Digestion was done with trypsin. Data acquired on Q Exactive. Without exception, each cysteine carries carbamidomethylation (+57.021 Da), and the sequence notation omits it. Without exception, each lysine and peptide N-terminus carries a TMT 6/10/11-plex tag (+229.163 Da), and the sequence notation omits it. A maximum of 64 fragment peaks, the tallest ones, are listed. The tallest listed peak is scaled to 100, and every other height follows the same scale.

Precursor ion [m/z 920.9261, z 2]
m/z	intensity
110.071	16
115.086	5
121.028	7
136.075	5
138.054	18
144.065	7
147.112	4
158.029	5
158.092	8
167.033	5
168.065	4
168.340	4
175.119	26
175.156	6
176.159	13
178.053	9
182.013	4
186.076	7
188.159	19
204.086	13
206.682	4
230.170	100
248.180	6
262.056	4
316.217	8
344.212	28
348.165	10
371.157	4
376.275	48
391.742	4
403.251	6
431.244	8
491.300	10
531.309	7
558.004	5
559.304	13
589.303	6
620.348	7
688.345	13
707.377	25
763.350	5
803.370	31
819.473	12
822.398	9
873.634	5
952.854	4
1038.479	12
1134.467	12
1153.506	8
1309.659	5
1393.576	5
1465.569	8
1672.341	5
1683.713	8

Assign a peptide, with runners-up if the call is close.
NSQEDSEDSEDK [very high]

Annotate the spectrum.
230.170 → whole tag
376.275 → y1
803.370 → b5
344.212 → b1
707.377 → y4
559.304 → b3
688.345 → b4
1038.479 → y7
1134.467 → b8
491.300 → y2
822.398 → y5
431.244 → b2
316.217 → a1
1153.506 → y8
1465.569 → b11
531.309 → a3
620.348 → y3
403.251 → a2
1393.576 → y10-NH3

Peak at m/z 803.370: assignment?
m/z 803.370 corresponds to b5, i.e. the first 5 residues (NSQED), charge 1+.

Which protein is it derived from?
Nuclear ubiquitous casein and cyclin-dependent kinase substrate 1 (NUCKS1, Q9H1E3), residues 53 to 64.

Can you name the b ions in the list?
b1, b2, b3, b4, b5, b8 and b11.